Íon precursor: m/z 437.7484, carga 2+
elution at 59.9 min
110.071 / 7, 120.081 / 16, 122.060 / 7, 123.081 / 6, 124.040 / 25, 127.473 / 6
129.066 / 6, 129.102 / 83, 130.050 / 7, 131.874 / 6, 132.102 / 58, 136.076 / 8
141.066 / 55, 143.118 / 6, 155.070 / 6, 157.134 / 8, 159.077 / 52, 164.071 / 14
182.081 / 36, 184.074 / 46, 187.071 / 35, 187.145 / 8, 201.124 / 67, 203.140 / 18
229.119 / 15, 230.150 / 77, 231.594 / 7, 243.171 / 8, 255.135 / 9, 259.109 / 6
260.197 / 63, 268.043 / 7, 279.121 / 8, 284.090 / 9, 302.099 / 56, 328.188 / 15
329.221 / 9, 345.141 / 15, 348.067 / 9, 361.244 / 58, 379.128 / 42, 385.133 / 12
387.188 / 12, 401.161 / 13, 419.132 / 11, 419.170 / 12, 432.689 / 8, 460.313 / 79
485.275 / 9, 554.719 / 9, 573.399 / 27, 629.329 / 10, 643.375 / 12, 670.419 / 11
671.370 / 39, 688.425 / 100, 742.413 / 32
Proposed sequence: GEDIVTKL
Certainty: near certain
Runners-up: none close
PTMs: none
Elemental formula: C38H67N9O14
Mass error: +1.7 ppm
Share of listed intensity explained: 42%
Backbone bonds with an ion: 6 of 7
Protein: Bifunctional apoptosis regulator (BFAR, Q9NZS9)
Organism: Homo sapiens
Neutral mass: 873.482 Da
Ion assignments: 132.102 -> y1; 159.077 -> a2; 187.071 -> b2; 243.171 -> y2-NH3; 260.197 -> y2; 284.090 -> b3-H2O; 302.099 -> b3; 328.188 -> int. DIV; 329.221 -> int. VTK; 361.244 -> y3; 460.313 -> y4; 573.399 -> y5; 670.419 -> y6-H2O; 688.425 -> y6

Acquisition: The sample derives from Homo sapiens. Digestion enzyme: none used. The data come from Orbitrap Ascend.